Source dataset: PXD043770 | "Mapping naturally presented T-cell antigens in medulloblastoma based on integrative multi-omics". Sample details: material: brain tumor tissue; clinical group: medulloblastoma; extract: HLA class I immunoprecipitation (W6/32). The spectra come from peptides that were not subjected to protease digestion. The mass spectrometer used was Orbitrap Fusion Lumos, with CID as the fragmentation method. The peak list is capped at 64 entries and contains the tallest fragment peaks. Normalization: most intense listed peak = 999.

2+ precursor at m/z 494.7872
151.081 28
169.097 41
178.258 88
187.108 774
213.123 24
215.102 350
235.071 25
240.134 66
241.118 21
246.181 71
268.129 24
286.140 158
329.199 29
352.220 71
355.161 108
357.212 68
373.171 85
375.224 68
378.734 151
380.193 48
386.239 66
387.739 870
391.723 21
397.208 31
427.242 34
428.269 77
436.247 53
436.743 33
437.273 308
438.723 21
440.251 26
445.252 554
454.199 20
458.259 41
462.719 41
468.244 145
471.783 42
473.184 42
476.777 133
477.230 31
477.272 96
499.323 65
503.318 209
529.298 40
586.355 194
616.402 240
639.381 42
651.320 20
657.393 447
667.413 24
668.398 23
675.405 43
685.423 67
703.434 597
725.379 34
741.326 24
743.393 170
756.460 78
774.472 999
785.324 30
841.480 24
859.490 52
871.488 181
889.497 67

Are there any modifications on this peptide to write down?
None to report.

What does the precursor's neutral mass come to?
Computed: 987.560 Da. Method: (m/z − 1.00728) × 2.

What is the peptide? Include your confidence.
DVASIKEKV (confident)

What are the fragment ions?
187.108 (a2+), 215.102 (b2+), 246.181 (y2+), 268.129 (b3-H2O+), 286.140 (b3+), 352.220 (y6++), 355.161 (b4-H2O+), 357.212 (y3-H2O+), 373.171 (b4+), 375.224 (y3+), 378.734 (y7-H2O++), 386.239 (int KEK), 387.739 (y7++), 427.242 (b8-H2O++), 428.269 (y8-H2O++), 436.247 (b8++), 437.273 (y8++), 458.259 (int SIKE), 468.244 (b5-H2O+), 499.323 (int IKEK), 503.318 (y4+), 616.402 (y5+), 685.423 (y6-H2O+), 703.434 (y6+), 725.379 (b7-H2O+), 743.393 (b7+), 756.460 (y7-H2O+), 774.472 (y7+), 871.488 (b8+)

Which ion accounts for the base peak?
At m/z 774.472 the ion is y7+, which denotes the last 7 residues (ASIKEKV), charge 1+.